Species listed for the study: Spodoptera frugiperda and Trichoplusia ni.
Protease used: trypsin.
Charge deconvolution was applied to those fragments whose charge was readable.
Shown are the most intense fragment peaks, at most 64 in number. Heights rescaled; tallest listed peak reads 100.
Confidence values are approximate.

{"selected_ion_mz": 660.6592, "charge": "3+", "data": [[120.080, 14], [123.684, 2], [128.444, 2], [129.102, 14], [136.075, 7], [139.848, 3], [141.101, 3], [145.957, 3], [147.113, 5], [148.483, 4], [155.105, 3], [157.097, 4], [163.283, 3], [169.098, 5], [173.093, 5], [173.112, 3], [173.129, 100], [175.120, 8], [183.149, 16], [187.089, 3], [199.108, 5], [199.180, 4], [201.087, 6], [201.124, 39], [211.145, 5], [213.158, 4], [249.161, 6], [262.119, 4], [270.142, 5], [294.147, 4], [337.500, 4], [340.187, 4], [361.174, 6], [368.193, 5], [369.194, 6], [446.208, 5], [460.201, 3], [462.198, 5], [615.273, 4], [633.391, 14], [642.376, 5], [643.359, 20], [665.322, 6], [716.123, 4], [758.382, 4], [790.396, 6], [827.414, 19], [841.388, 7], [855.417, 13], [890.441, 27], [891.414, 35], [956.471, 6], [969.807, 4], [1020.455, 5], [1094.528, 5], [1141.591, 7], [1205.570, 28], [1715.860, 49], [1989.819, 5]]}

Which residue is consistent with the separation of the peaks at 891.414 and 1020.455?
The gap comes to 129.041. The residue that fits is glutamate (E), residue mass 129.043.

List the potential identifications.
SLAEFNLGKEPELEEM(ox)K
Posterior probability: 99%

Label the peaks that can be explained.
imm F 120.08 | y1-H2O 129.10 | y1 147.11 | int(AE-CO) 173.09 | a2 173.13 | int(AE) 201.09 | b2 201.12 | int(FN) 262.12 | y2 294.15 | int(PEL) 340.19 | y7++ 446.21 | int(AEFN) 462.20 | y5 665.32 | b7-NH3 758.38 | y13++ 790.40 | y7-CH4SO 827.41 | y15++ 890.44 | y7 891.41 | y8 1020.46 | y10 1205.57